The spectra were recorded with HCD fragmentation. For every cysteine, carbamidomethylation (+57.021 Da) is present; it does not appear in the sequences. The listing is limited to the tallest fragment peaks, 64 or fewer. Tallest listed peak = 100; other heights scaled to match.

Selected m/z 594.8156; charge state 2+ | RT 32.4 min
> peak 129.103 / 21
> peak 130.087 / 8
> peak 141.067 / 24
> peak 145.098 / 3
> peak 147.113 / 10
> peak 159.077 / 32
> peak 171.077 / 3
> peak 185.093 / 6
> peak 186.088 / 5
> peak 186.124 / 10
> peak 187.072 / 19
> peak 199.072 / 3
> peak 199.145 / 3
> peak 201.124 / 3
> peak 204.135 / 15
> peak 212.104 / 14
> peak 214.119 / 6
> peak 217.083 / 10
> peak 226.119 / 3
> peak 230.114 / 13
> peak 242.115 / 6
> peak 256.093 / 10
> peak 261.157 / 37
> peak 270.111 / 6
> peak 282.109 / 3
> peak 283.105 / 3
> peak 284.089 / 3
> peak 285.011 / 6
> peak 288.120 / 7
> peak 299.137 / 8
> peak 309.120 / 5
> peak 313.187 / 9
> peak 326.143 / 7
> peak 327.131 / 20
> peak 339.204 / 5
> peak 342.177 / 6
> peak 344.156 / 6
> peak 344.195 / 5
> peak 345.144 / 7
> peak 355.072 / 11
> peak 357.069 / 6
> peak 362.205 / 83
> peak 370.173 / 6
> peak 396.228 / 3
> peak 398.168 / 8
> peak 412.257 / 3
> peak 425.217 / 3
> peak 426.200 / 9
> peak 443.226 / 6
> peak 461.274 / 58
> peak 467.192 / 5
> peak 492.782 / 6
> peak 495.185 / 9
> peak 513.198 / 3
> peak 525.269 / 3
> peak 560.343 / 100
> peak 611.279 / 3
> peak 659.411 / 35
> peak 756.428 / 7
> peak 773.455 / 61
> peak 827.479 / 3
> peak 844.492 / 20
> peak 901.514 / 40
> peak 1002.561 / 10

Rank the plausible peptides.
1. ADTGANVVVTGGK, secure

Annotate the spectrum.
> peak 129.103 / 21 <y1-18>
> peak 130.087 / 8 <y1-17>
> peak 141.067 / 24 <unknown>
> peak 145.098 / 3 <unknown>
> peak 147.113 / 10 <y1>
> peak 159.077 / 32 <a2>
> peak 171.077 / 3 <unknown>
> peak 185.093 / 6 <unknown>
> peak 186.088 / 5 <int. AN>
> peak 186.124 / 10 <y2-18>
> peak 187.072 / 19 <b2>
> peak 199.072 / 3 <int. DT-18>
> peak 199.145 / 3 <int. VV>
> peak 201.124 / 3 <int. VT>
> peak 204.135 / 15 <y2>
> peak 212.104 / 14 <int. TGA-18>
> peak 214.119 / 6 <int. NV>
> peak 217.083 / 10 <int. DT>
> peak 226.119 / 3 <unknown>
> peak 230.114 / 13 <int. TGA>
> peak 242.115 / 6 <unknown>
> peak 256.093 / 10 <unknown>
> peak 261.157 / 37 <y3>
> peak 270.111 / 6 <b3-18>
> peak 282.109 / 3 <unknown>
> peak 283.105 / 3 <unknown>
> peak 284.089 / 3 <unknown>
> peak 285.011 / 6 <unknown>
> peak 288.120 / 7 <b3>
> peak 299.137 / 8 <unknown>
> peak 309.120 / 5 <unknown>
> peak 313.187 / 9 <int. NVV>
> peak 326.143 / 7 <unknown>
> peak 327.131 / 20 <b4-18>
> peak 339.204 / 5 <unknown>
> peak 342.177 / 6 <int. GANV>
> peak 344.156 / 6 <int. TGAN>
> peak 344.195 / 5 <y4-18>
> peak 345.144 / 7 <b4>
> peak 355.072 / 11 <unknown>
> peak 357.069 / 6 <unknown>
> peak 362.205 / 83 <y4>
> peak 370.173 / 6 <unknown>
> peak 396.228 / 3 <unknown>
> peak 398.168 / 8 <b5-18>
> peak 412.257 / 3 <int. NVVV>
> peak 425.217 / 3 <unknown>
> peak 426.200 / 9 <unknown>
> peak 443.226 / 6 <unknown>
> peak 461.274 / 58 <y5>
> peak 467.192 / 5 <unknown>
> peak 492.782 / 6 <y11-18^2>
> peak 495.185 / 9 <unknown>
> peak 513.198 / 3 <b6-17>
> peak 525.269 / 3 <unknown>
> peak 560.343 / 100 <y6>
> peak 611.279 / 3 <b7-18>
> peak 659.411 / 35 <y7>
> peak 756.428 / 7 <y8-17>
> peak 773.455 / 61 <y8>
> peak 827.479 / 3 <unknown>
> peak 844.492 / 20 <y9>
> peak 901.514 / 40 <y10>
> peak 1002.561 / 10 <y11>

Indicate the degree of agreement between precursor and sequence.
The error is +1.7 ppm relative to the theoretical m/z of 594.8146.

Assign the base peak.
The ion observed at m/z 560.343 is y6. It represents the last 6 residues (VVTGGK), charge 1+.